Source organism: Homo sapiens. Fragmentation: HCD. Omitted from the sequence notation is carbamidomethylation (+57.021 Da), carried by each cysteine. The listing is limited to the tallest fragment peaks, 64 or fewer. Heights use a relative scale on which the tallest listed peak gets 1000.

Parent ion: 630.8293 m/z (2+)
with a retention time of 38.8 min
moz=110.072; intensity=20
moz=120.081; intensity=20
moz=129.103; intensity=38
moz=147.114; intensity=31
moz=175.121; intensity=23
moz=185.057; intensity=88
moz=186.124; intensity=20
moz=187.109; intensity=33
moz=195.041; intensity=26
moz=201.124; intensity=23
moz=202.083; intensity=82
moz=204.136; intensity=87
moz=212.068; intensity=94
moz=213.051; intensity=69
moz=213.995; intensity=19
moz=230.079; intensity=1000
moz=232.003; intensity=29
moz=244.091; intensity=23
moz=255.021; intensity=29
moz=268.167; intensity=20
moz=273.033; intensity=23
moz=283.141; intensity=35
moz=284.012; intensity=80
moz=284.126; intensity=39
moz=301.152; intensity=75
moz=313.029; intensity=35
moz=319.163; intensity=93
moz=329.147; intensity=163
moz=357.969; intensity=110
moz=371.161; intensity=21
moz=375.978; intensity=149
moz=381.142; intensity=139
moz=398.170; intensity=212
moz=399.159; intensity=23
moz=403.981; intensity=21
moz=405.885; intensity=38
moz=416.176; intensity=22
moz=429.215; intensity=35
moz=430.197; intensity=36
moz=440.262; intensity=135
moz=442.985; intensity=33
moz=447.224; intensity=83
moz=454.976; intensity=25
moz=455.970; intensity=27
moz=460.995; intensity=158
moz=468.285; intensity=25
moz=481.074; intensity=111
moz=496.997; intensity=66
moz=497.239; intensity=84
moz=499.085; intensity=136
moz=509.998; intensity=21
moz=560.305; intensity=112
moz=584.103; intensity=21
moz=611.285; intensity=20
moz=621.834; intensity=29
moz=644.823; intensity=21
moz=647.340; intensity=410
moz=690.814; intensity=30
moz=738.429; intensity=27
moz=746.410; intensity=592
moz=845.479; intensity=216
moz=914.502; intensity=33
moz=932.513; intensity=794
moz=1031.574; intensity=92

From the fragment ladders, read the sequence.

Precursor: m/z 630.8293; charge: 2+; neutral mass: 1259.644 Da.

The y ladder begins at 19.018 (water plus a proton) and is read from the C-terminus:
y1 147.114: +128.096 = K
y2 204.136: +57.022 = G
y3 319.163: +115.027 = D
y4 447.224: +128.061 = Q
y5 560.305: +113.081 = L/I
y6 647.340: +87.035 = S
y7 746.410: +99.070 = V
y8 845.479: +99.069 = V
y9 932.513: +87.034 = S
y10 1031.574: +99.061 = V
Gap from the last y ion to MH+: 229.08 = a gap that may be D + N (this step gives no order)

Take a proton (1.007) as the start and read the b series from the N-terminus:
b2 230.079: +229.072 = a gap that may be D + N (this step gives no order)
b3 329.147: +99.068 = V
b4 416.176: +87.029 = S

These steps get as far as [229.072 Da]VSVVSLQDGK, leaving the gaps open. Read L as L or I.

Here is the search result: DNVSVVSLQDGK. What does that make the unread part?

229.072 = DN (calculated 229.070)
Calculated mass 1259.636 Da; observed 1259.644 Da.

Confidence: firm, 99%
Fragment ions: 147.11 [y1]; 204.14 [y2]; 319.16 [y3]; 447.22 [y4]; 560.31 [y5]; 647.34 [y6]; 746.41 [y7]; 845.48 [y8]; 932.51 [y9]; 1031.57 [y10]; 230.08 [b2]; 329.15 [b3]; 416.18 [b4]; 129.10 [y1-H2O]; 186.12 [y2-H2O]; 187.11 [y2-NH3]; 429.22 [y4-H2O]; 430.20 [y4-NH3]; 914.50 [y9-H2O]; 212.07 [b2-H2O]; 213.05 [b2-NH3]; 398.17 [b4-H2O]; 399.16 [b4-NH3]; 497.24 [b5-H2O]; 202.08 [a2]; 301.15 [a3]; 201.12 [int. SL]